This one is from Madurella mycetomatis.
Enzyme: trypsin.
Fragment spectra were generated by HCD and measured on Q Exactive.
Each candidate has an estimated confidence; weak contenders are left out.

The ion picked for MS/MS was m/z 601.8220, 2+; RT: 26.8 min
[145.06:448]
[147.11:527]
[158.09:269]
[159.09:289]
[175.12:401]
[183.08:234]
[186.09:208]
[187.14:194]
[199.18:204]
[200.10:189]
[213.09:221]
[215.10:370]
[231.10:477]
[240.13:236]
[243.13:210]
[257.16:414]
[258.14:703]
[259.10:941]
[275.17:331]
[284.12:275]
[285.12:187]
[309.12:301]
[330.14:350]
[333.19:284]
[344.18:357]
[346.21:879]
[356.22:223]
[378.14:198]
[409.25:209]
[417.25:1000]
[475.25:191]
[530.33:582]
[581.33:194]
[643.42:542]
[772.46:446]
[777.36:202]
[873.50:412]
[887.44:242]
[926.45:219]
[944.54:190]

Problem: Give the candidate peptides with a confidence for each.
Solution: SGNATELLAAQK
Estimated confidence: very strong, 99%

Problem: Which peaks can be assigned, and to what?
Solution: b2 = 145.06; y1 = 147.11; NA-CO internal = 158.09; NA internal = 186.09; AQ internal = 200.10; TE-H2O internal = 213.09; TE internal = 231.10; EL internal = 243.13; y2-H2O = 257.16; y2-NH3 = 258.14; b3 = 259.10; y2 = 275.17; b4 = 330.14; TEL internal = 344.18; y3 = 346.21; ELL internal = 356.22; y4 = 417.25; y5 = 530.33; y6 = 643.42; y7 = 772.46; y8 = 873.50; y9 = 944.54

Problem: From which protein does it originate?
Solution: Probable endonuclease LCL3 (MMYC01_207654, A0A175VX81), residues 592 to 603.

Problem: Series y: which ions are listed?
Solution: y1, y2, y3, y4, y5, y6, y7, y8 and y9.

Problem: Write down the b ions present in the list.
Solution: b2, b3 and b4.